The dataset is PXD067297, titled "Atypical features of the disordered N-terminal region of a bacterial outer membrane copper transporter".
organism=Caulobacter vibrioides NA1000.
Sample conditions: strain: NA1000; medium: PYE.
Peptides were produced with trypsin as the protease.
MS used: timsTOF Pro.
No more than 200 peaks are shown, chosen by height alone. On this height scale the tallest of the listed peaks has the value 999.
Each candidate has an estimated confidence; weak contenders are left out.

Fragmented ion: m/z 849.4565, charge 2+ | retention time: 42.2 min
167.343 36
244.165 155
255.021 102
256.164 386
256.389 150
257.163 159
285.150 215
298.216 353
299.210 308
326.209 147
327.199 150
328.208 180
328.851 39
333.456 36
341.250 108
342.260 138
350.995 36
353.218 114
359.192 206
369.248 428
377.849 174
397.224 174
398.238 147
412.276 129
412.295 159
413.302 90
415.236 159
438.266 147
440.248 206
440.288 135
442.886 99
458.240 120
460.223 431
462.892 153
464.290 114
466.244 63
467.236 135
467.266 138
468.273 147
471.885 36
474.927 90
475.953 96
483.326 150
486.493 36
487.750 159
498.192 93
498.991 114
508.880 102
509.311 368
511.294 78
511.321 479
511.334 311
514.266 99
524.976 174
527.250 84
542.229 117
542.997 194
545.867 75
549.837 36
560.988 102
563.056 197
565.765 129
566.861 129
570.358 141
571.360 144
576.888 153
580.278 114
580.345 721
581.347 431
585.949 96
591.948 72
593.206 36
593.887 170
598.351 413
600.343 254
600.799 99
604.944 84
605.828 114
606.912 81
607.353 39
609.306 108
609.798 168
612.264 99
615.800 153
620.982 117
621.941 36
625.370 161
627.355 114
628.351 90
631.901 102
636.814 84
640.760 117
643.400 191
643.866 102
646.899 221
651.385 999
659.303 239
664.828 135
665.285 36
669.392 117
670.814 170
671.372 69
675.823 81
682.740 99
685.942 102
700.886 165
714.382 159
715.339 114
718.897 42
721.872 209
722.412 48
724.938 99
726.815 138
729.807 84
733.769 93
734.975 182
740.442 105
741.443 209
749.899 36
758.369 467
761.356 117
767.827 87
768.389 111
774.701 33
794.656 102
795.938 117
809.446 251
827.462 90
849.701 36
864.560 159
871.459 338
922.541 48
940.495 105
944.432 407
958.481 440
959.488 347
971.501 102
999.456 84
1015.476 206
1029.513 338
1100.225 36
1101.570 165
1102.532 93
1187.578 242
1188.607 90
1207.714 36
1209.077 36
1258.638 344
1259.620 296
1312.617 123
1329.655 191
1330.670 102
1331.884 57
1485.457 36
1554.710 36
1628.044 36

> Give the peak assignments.
244.165 [y2] | 359.192 [y3] | 659.303 [y6] | 758.369 [y7] | 871.459 [y8] | 958.481 [y9] | 1029.513 [y10] | 1187.578 [y12] | 1258.638 [y13] | 1329.655 [y14] | 721.872 [y15^2+] | 256.164 [b3] | 369.248 [b4] | 440.288 [b5] | 511.321 [b6] | 598.351 [b7] | 669.392 [b8] | 740.442 [b9] | 827.462 [b10] | 527.250 [y5-H2O] | 1312.617 [y14-NH3] | 580.345 [b7-H2O] | 651.385 [b8-H2O] | 722.412 [b9-H2O] | 809.446 [b10-H2O] | 922.541 [b11-H2O] | 483.326 [a6] | 570.358 [a7] | 327.199 [internal-LVN] | 398.238 [internal-LVNA] | 581.347 [b7-H2O 13C] | 959.488 [y9 13C] | 1330.670 [y14 13C]

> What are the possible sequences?
AALLAASAASLVNADDPK - high

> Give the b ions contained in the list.
b3, b4, b5, b6, b7, b8, b9 and b10.

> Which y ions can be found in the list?
y2, y3, y6, y7, y8, y9, y10, y12, y13, y14 and y15.

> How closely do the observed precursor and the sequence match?
The error is -0.7 ppm relative to the theoretical m/z of 849.4571.